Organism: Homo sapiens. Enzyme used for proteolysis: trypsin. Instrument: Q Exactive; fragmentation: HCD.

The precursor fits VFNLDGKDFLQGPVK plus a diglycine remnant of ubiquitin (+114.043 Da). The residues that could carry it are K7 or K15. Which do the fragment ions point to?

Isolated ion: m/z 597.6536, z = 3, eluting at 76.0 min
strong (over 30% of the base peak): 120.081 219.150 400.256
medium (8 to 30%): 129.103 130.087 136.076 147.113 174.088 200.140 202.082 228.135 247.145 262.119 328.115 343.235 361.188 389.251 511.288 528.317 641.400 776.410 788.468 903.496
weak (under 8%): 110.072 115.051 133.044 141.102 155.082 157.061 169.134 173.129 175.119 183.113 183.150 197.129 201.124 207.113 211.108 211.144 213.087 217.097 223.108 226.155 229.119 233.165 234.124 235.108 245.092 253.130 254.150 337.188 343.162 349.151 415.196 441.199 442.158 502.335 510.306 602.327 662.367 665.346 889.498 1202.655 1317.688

Result: site K7, VFNLDGK[GG]DFLQGPVK. The ion evidence from y_1 at 147.113, y_4 at 400.256 and y_8 at 903.496 matches a modified K7 and not a modification on K15.

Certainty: 0.99
What each peak is: 120.081 is Imm-F, 129.103 is y_1-H2O, 130.087 is y_1-NH3, 147.113 is y_1, 155.082 is internal GP, 169.134 is internal PV-CO, 197.129 is internal PV, 200.140 is internal NL-CO, 201.124 is internal LD-CO, 219.150 is a_2, 228.135 is internal NL, 229.119 is internal LD, 234.124 is internal FN-CO, 247.145 is b_2, 254.150 is internal GPV, 262.119 is internal FN, 343.162 is internal NLD, 343.235 is y_3, 361.188 is b_3, 400.256 is y_4, 415.196 is internal DGK[GG], 511.288 is y_5-NH3, 528.317 is y_5, 641.400 is y_6, 788.468 is y_7, 903.496 is y_8, 1202.655 is y_10, 1317.688 is y_11